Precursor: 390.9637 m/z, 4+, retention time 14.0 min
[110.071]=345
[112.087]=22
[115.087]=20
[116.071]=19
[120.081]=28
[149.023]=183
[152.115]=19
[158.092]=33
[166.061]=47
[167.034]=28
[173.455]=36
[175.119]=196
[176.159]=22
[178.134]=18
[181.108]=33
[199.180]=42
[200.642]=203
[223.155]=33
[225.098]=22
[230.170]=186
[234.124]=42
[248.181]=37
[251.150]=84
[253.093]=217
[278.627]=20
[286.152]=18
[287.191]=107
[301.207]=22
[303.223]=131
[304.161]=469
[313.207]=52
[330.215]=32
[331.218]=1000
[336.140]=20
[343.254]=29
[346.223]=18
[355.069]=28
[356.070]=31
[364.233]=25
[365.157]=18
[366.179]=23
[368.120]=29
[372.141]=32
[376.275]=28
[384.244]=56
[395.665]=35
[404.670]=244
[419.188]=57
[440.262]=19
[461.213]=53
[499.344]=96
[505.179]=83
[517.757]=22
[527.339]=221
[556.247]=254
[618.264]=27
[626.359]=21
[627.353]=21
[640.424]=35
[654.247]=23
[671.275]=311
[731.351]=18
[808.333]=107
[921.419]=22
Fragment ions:
110.071 imm. H
112.087 imm. R-NH3
158.092 y1-NH3+
175.119 y1+
223.155 internal LH-CO
225.098 internal HD-CO
230.170 cleaved tag
251.150 internal LH
253.093 internal HD
278.627 y4++
286.152 y2-H2O+
303.223 a1+
304.161 y2+
331.218 b1+
336.140 y5++
364.233 internal LLH
366.179 internal LHD
368.120 internal DHD
395.665 y6-H2O++
404.670 y6++
419.188 y3+
461.213 y7++
499.344 a3+
505.179 internal HDHD
517.757 y8++
527.339 b3+
556.247 y4+
640.424 b4+
654.247 y5-NH3+
671.275 y5+
808.333 y6+
921.419 y7+
Interpretation: [+229.1629]-TPVLLHDHDER, secure
Calculated monoisotopic mass: 1559.8259 Da
Share of listed intensity explained: 77%
Cleavages seen: 9 of 10
Source protein: Aminoacylase-1 (ACY1, Q03154)

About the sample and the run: The sample comes from Homo sapiens. The protease here was trypsin. Instrument and fragmentation method: Orbitrap Fusion, HCD.